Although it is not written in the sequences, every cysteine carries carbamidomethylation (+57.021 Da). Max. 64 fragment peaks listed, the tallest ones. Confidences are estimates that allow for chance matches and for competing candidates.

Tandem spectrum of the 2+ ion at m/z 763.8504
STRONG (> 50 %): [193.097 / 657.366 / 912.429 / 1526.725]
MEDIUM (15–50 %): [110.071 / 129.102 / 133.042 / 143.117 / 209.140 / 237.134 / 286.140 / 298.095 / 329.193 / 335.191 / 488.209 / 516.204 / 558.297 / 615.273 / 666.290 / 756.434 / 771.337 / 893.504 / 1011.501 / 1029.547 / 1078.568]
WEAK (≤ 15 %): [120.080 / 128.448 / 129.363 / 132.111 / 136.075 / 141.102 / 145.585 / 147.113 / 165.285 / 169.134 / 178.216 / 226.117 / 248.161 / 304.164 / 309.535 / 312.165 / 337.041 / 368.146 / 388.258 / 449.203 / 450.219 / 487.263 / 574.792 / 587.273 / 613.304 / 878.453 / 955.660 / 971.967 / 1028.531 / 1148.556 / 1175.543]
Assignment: FACHVFVSEDSTK - 0.99
Modified residues: only the fixed ones
Molecular formula: C67H99N17O22S
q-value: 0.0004
Measured neutral mass: 1525.686 Da
Interpreted peaks:
| m/z | ion |
|---|---|
| 912.43 | y(8) |
| 1011.50 | y(9) |
| 129.10 | y(1)-H2O |
| 666.29 | y(6) |
| 110.07 | Imm-H |
| 615.27 | b(5) |
| 335.19 | y(3) |
| 516.20 | b(4) |
| 488.21 | a(4) |
| 133.04 | Imm-C(cam) |
| 450.22 | y(4) |
| 147.11 | y(1) |
| 120.08 | Imm-F |
| 248.16 | y(2) |
| 587.27 | a(5) |
| 1148.56 | y(10) |
| 574.79 | y(10)++ |

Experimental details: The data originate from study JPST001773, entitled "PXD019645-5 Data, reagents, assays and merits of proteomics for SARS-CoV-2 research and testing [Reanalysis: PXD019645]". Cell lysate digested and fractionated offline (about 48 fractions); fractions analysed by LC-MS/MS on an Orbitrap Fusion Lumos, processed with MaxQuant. Digestion of the proteins employed trypsin. Data were collected on Orbitrap Fusion Lumos.